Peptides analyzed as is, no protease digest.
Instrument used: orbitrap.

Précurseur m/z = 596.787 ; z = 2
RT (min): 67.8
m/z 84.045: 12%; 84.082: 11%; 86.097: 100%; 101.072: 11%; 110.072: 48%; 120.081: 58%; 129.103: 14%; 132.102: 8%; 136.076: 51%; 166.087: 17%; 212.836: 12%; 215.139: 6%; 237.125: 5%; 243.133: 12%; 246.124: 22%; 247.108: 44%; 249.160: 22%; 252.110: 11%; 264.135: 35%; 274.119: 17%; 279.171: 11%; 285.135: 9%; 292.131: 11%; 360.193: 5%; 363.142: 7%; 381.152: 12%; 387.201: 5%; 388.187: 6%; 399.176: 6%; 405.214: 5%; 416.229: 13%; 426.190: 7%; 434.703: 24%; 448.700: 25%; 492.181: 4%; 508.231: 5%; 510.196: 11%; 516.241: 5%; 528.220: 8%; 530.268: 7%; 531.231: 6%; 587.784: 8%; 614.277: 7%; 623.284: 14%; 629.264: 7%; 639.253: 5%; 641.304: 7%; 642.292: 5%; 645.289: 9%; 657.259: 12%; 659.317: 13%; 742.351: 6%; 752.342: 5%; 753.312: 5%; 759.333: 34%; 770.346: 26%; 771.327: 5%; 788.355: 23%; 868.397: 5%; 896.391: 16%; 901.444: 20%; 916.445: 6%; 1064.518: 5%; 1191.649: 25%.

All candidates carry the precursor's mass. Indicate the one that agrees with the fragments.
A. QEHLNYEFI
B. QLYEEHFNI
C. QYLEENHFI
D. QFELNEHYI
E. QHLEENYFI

(C)
Matching the b and y ions to the spectrum gives 4 for A, 7 for B, 11 for C, 3 for D and 4 for E.

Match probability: 0.99
Peak assignments: immonium E-18 = 84.045, immonium L/I = 86.097, a1 = 101.072, immonium H = 110.072, immonium F = 120.081, y1 = 132.102, immonium Y = 136.076, int LE-28 = 215.139, int LE = 243.133, int NH = 252.110, a2 = 264.135, b2-18 = 274.119, y2 = 279.171, int HF = 285.135, b2 = 292.131, int ENH-18 = 363.142, int ENH = 381.152, b3-18 = 387.201, b3-17 = 388.187, int NHF = 399.176, b3 = 405.214, y3 = 416.229, b7-18^2+ = 448.700, int EENH = 510.196, b4-18 = 516.241, int ENHF = 528.220, y4 = 530.268, b8^2+ = 531.231, precursor-18^2+ = 587.784, y5-18 = 641.304, y5-17 = 642.292, b5-18 = 645.289, y5 = 659.317, b6-18 = 759.333, y6-18 = 770.346, y6-17 = 771.327, y6 = 788.355, b7-18 = 896.391, y7 = 901.444, y8 = 1064.518